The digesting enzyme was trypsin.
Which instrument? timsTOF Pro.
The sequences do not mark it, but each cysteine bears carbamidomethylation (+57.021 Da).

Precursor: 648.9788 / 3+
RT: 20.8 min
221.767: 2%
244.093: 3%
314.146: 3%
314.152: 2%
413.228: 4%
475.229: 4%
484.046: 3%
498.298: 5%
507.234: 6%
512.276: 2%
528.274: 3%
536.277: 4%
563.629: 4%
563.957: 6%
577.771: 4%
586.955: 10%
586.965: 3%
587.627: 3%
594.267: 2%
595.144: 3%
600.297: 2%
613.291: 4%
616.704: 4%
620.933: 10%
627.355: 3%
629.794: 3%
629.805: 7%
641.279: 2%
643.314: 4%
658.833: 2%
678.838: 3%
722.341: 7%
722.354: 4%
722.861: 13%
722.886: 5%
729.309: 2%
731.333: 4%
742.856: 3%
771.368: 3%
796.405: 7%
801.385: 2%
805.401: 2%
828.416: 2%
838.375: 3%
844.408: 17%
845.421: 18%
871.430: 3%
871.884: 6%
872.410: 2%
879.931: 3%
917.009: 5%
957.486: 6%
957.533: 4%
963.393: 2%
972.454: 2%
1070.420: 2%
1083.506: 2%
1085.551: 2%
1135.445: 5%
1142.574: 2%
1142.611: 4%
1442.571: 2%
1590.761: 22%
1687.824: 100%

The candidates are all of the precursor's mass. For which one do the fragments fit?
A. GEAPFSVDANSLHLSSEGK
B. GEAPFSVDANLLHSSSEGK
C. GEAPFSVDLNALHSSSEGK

(B)

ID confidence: 0.99
Assignments:
y5: 507.234
y10 2+: 536.277
y17 3+: 586.955
y6: 594.267
precursor-NH3 3+: 643.314
y13 2+: 678.838
y14 2+: 722.354
y7: 731.333
y8: 844.408
y17-NH3 2+: 871.430
y17 2+: 879.931
y9: 957.486
b11-H2O: 1083.506
y11: 1142.574
y15: 1590.761
y16: 1687.824